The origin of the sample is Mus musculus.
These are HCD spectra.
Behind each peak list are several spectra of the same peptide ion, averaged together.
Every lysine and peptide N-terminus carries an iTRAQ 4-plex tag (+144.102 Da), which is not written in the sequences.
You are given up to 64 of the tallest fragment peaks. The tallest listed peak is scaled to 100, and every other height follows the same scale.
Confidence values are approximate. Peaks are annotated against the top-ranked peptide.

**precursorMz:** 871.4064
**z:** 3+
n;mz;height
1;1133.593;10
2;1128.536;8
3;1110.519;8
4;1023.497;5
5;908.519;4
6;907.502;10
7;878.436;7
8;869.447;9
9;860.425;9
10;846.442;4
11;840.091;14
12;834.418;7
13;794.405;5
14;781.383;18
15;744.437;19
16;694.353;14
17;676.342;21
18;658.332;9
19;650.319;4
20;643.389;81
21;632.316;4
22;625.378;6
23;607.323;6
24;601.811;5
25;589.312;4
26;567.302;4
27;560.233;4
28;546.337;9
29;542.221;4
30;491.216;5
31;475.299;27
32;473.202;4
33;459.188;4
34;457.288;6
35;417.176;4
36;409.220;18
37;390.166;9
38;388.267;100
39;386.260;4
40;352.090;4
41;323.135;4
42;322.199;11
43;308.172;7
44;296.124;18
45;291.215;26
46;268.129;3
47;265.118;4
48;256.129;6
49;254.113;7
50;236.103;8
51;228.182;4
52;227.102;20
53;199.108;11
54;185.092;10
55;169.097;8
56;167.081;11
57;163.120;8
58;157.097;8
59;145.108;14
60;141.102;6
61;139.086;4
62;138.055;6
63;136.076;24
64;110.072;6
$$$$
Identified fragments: 291.22 (y1+), 388.27 (y2+), 475.30 (y3+), 546.34 (y4+), 643.39 (y5+), 322.20 (y5++), 744.44 (y6+), 907.50 (y7+), 1133.59 (y9+), 567.30 (y9++), 308.17 (b1+), 409.22 (b2+), 607.32 (b4+), 694.35 (b5+), 878.44 (b7+), 1128.54 (b9+), 457.29 (y3-H2O+), 625.38 (y5-H2O+), 601.81 (y10-H3PO4++), 589.31 (b4-H2O+), 676.34 (b5-H2O+), 860.43 (b7-H2O+), 1023.50 (b8-H2O+), 1110.52 (b9-H2O+), 141.10 (PA-CO internal), 157.10 (SP-CO internal), 167.08 (SP-H2O internal), 169.10 (PA internal), 185.09 (SP internal), 199.11 (TP internal), 227.10 (PE internal), 256.13 (PAS internal), 265.12 (YT internal), 352.09 (PSS[+79.9663] internal), 390.17 (PEY internal), 491.22 (PEYT internal), 136.08 (immonium Y), 145.11 (cleaved tag), 908.52 (y7+ isotope)
Best candidate: YTPTSPSYSPSS[+79.9663]PEYTPASPK (more likely than not); alternatively YTPTSPSYSPS[+79.9663]SPEYTPASPK (less likely); alternatively YTPTSPSYS[+79.9663]PSSPEYTPASPK (less likely)
Localization is not certain.
Protein: DNA-directed RNA polymerase II subunit RPB1 (Polr2a, P08775); Protein's organism: Mus musculus